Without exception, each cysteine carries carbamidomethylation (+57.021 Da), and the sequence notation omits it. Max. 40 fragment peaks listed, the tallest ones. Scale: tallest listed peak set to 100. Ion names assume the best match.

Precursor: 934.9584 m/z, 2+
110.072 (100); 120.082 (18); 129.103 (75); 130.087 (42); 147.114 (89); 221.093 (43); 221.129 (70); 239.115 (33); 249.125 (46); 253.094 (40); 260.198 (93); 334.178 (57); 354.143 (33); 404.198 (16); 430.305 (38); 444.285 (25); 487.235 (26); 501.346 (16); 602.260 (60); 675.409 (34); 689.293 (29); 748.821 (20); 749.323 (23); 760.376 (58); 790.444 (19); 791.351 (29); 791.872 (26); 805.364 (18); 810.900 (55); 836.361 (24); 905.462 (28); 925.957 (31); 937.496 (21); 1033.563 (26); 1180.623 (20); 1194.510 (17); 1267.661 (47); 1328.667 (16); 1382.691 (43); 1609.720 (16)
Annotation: 147.114 y1 | 260.198 y2 | 430.305 y4 | 501.346 y5 | 675.409 y7 | 905.462 y9 | 1033.563 y10 | 1180.623 y11 | 1267.661 y12 | 1382.691 y13 | 760.376 y14++ | 810.900 y15++ | 249.125 b2 | 487.235 b4 | 602.260 b5 | 689.293 b6 | 836.361 b7 | 1194.510 b10 | 748.821 b14++ | 1609.720 b15 | 805.364 b15++ | 129.103 y1-H2O | 130.087 y1-NH3 | 221.129 a2 | 925.957 p-H2O++ | 239.115 TH internal | 253.094 HD internal | 354.143 THD internal | 110.072 Imm-H | 120.082 Imm-F | 749.323 b14++ M+1
Peptide candidates:
#1 TFTHDSFKDDSSAGLLK: firm
Modified residues: none
Precursor mass error: +3.8 ppm
Explained intensity: 83%
Bonds covered: 13 of 16
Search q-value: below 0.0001

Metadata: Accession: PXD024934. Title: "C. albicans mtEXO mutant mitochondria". The sample material stems from Candida albicans. Conditions of this sample: material: isolated mitochondria; extract: FASP trypsin digest. The peptides result from digestion with trypsin. Recorded with HCD fragmentation (instrument: LTQ Orbitrap Elite).